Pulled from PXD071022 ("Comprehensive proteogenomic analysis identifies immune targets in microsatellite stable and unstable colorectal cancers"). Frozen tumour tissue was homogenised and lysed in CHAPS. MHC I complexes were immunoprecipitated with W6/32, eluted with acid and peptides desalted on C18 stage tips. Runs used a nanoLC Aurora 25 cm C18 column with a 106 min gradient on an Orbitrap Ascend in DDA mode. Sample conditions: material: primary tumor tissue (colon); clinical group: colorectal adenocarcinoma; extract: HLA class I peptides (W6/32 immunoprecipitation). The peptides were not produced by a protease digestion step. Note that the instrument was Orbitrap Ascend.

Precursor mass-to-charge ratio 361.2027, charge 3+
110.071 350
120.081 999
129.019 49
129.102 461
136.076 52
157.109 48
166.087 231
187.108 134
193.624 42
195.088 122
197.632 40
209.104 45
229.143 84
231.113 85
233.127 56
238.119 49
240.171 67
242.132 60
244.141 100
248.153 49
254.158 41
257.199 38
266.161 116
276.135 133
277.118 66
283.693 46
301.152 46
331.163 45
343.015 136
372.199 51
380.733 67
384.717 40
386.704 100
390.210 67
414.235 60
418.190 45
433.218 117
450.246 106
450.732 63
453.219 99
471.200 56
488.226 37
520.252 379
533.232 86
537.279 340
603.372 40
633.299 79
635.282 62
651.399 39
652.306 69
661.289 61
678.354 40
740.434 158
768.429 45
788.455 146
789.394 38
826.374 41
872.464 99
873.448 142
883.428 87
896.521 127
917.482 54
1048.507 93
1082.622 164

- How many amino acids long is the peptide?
  Peptide length = 9 residues.

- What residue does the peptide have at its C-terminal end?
  It is phenylalanine (F).

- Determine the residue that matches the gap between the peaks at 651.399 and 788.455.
  The separation is 137.056, consistent with histidine (H) at residue mass 137.059.

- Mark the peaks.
  imm(F) (120.081) | imm(H) (110.071) | y1+ (166.087) | b7+ (788.455) | y2-H2O+ (276.135) | b2+ (266.161) | b8-NH3++ (450.246) | y2-NH3+ (277.118) | y4-NH3+ (471.200) | b4++ (248.153) | b3++ (197.632) | b6+ (651.399) | y4+ (488.226)

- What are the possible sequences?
  HKKTVGHQF
Reliability: 0.99
Probably co-isolated: KKSSDSRQF, charge 3, m/z 361.53; its peaks: b2+ (257.199) | y4+ (537.279) | y5+ (652.306) | y7+ (826.374) | b8+ (917.482)